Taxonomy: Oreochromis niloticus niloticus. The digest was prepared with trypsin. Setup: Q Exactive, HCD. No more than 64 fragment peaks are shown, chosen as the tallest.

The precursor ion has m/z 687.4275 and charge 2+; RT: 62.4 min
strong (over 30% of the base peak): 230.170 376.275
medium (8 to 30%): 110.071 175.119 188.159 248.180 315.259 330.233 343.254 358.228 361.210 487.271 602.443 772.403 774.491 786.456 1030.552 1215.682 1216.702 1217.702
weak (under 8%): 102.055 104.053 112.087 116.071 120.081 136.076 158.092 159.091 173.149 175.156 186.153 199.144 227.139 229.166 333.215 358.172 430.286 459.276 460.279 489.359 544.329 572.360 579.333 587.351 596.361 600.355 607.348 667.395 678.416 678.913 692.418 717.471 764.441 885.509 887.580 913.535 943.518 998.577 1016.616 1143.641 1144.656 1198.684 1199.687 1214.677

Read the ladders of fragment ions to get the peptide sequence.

In neutral form, the 2+ precursor at m/z 687.4275 has a mass of 1372.840 Da.

Take water plus a proton (19.018) as the start and read the y series from the C-terminus:
y1 376.275: +357.257 = K(+229.16)
y2 489.359: +113.084 = L/I
y3 602.443: +113.084 = L/I
y4 717.471: +115.028 = D
y5 774.491: +57.020 = G
y6 887.580: +113.089 = L/I
y7 1016.616: +129.036 = E
Remaining mass between the last y ion and MH+: 357.23 = Q with the terminal +229.16

Beginning at a proton (1.007), read the b ions from the N-terminus:
b1 358.228: +357.221 = Q with the terminal +229.16
b2 487.271: +129.043 = E
b3 600.355: +113.084 = L/I
b5 772.403: +172.048 = tentatively D + G, order unknown
b7 998.577: +226.174 = tentatively L/I + L/I
Difference between MH+ less water and the last b ion: 357.26 = K(+229.16)

matched_peptide = [TMT6plex]-QELGDLLK[TMT6plex]; calculated_mass = 1372.833 Da. These steps cannot tell L from I.

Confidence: firm
What each peak is: 102.06: Imm-E, 230.17: cleaved tag, 330.23: a1, 358.23: b1, 376.28: y1, 459.28: a2, 487.27: b2, 489.36: y2, 572.36: a3, 600.36: b3, 602.44: y3, 678.42: parent-H2O^2+, 678.91: parent-NH3^2+, 717.47: y4, 772.40: b5, 774.49: y5, 887.58: y6, 998.58: b7, 1016.62: y7